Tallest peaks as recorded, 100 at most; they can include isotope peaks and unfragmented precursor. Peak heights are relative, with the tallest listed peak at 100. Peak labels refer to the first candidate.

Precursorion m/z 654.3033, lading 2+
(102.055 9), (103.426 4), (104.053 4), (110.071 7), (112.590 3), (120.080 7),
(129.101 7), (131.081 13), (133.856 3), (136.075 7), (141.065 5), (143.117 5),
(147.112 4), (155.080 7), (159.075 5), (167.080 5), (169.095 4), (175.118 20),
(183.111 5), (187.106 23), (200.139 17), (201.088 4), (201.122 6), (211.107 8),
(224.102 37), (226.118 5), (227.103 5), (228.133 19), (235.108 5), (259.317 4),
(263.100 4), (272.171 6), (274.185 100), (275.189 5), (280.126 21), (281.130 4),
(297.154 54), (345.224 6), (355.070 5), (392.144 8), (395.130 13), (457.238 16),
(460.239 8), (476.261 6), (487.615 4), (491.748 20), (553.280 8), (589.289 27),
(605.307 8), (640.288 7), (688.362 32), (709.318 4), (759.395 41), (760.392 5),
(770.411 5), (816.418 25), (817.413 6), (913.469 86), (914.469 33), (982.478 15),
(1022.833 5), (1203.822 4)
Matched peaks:
y1+ +R	175.118
y2+ +V	274.185
y5+ +EAD	589.289
y6+ +V	688.362
y7+ +A	759.395
y8+ +G	816.418
y9+ +P	913.469
y9++	457.238
b2+ +NL	228.133
b3+ +S(ph)	395.130
y10-H3PO4++	491.748
b2-NH3+	211.107
b3-H3PO4+	297.154
a2+	200.139
p-H3PO4++	605.307
int PG	155.080
int EA	201.088
int PGA	226.118
immonium E	102.055
y2+ iso1	275.189
y7+ iso1	760.392
y8+ iso1	817.413
y9+ iso1	914.469
ID: NLS(ph)PGAVEADVR - 0.99
Modified residues: phosphorylation on S3; Formula: C51H87N16O22P; Theoretical neutral mass: 1306.5918 Da; Bonds covered: 8 of 11; Neutral mass: 1306.592 Da

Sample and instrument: Taxonomy: Xenopus tropicalis. Sample conditions: material: whole embryo lysate, soluble fraction; genotype: mink1 crispant; treatment: Cas9 with mink1 sgRNA injection; time: stage 12. The mass spectrometer used for acquisition was LTQ Orbitrap Elite.